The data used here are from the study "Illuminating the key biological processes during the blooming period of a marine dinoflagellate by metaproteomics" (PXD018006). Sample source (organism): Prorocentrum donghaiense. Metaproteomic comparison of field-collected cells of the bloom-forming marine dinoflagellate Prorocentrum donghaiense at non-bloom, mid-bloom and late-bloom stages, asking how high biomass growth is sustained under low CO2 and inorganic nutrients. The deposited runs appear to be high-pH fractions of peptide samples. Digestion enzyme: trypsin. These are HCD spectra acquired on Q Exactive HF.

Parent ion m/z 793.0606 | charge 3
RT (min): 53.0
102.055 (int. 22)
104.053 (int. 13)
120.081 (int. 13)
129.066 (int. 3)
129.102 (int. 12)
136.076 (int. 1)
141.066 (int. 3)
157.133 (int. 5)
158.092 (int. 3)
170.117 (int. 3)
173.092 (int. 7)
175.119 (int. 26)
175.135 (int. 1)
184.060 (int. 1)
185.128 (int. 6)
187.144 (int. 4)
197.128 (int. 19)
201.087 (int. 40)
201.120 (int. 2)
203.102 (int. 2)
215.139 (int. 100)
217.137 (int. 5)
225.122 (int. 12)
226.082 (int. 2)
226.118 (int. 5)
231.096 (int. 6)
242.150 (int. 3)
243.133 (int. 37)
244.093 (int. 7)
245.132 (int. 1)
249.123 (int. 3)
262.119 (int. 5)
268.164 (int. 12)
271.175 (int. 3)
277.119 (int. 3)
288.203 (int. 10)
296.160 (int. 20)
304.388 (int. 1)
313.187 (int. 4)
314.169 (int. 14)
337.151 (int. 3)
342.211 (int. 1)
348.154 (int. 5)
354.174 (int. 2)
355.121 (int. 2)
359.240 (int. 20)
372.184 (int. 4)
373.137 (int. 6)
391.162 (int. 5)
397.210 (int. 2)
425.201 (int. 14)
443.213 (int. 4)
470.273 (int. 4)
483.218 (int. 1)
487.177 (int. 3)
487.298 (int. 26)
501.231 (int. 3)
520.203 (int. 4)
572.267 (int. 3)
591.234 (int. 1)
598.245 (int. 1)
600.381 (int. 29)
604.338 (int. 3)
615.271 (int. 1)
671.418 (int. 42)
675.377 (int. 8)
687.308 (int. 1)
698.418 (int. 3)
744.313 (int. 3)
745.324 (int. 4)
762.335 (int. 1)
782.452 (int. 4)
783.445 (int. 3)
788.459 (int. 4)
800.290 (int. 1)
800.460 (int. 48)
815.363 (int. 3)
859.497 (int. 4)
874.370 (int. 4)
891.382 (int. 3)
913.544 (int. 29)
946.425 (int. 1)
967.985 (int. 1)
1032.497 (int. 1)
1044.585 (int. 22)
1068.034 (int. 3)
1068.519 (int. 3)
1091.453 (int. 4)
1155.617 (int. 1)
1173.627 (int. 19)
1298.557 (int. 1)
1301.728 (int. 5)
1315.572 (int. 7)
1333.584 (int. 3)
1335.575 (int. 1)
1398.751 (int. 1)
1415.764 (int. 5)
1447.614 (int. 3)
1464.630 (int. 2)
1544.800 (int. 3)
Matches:
* ELAEFNAEEK[+43.0058]EMLEAIQALR: 55%
Ions assigned:
- y1, 175.119
- y2, 288.203
- y3, 359.240
- y4, 487.298
- y5, 600.381
- y6, 671.418
- y7, 800.460
- y8, 913.544
- y9, 1044.585
- y10, 1173.627
- y16++, 967.985
- y17++, 1032.497
- b2, 243.133
- b3, 314.169
- b4, 443.213
- b11, 1333.584
- b12, 1464.630
- y1-NH3, 158.092
- y2-NH3, 271.175
- y3-NH3, 342.211
- y4-NH3, 470.273
- y7-H2O, 782.452
- y10-H2O, 1155.617
- b2-H2O, 225.122
- b3-H2O, 296.160
- b4-H2O, 425.201
- b5-H2O, 572.267
- b11-H2O, 1315.572
- b12-NH3, 1447.614
- a1, 102.055
- a2, 215.139
- int LA-CO, 157.133
- int AE-CO, 173.092
- int LA, 185.128
- int AE, 201.087
- int ML-CO, 217.137
- int IQ, 242.150
- int ML, 245.132
- int EF-CO, 249.123
- int FN, 262.119
- int EF, 277.119
- int AIQ, 313.187
- int AEF, 348.154
- int EFN, 391.162
- int AEEK[+43.0058], 501.231
- imm. M, 104.053
- imm. F, 120.081